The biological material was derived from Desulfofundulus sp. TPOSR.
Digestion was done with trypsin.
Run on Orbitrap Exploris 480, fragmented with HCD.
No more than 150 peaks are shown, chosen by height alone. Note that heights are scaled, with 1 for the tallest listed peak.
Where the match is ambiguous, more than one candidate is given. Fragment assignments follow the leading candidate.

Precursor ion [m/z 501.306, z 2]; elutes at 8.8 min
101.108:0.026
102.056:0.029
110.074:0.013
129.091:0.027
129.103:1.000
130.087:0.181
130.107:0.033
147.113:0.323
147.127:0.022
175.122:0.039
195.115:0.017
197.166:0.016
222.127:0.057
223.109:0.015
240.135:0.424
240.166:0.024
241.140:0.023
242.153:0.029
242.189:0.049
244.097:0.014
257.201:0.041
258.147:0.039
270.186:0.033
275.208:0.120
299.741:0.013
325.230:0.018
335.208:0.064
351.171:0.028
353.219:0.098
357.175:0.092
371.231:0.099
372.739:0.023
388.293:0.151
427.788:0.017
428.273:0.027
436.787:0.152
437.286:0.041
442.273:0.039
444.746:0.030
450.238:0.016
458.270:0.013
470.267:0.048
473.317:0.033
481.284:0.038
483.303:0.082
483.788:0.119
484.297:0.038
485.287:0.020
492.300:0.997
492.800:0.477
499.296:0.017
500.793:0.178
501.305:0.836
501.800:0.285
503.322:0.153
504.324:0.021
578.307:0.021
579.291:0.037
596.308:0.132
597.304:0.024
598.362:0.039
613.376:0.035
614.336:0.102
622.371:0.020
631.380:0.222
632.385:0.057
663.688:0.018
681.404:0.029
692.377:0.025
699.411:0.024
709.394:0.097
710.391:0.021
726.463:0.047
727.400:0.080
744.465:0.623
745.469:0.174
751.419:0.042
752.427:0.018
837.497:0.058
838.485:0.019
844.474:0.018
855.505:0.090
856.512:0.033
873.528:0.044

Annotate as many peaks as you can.
101.108,imm K
102.056,a1
129.103,y1-H2O
130.087,y1-NH3
130.107,y1-H2O iso1
147.113,y1
240.135,b2-H2O
241.140,b2-H2O iso1
242.153,internal LQ
242.189,internal KL
244.097,internal QD
257.201,y2-H2O
258.147,b2
275.208,y2
353.219,b3-H2O
371.231,b3
372.739,y6++
388.293,y3
428.273,y7-NH3++
436.787,y7++
437.286,y7++ iso1
470.267,internal LQDL
481.284,b4-H2O
492.300,parent-H2O++
492.800,parent-H2O++ iso1
499.296,b4
501.305,parent++
503.322,y4
504.324,y4 iso1
596.308,b5-H2O
613.376,y5-H2O
631.380,y5
632.385,y5 iso1
699.411,a6
709.394,b6-H2O
710.391,b6-H2O iso1
726.463,y6-H2O
727.400,b6
744.465,y6
745.469,y6 iso1
837.497,b7-H2O
838.485,b7-NH3
855.505,b7
856.512,b7 iso1

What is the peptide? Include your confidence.
EKLQDLKK (very high)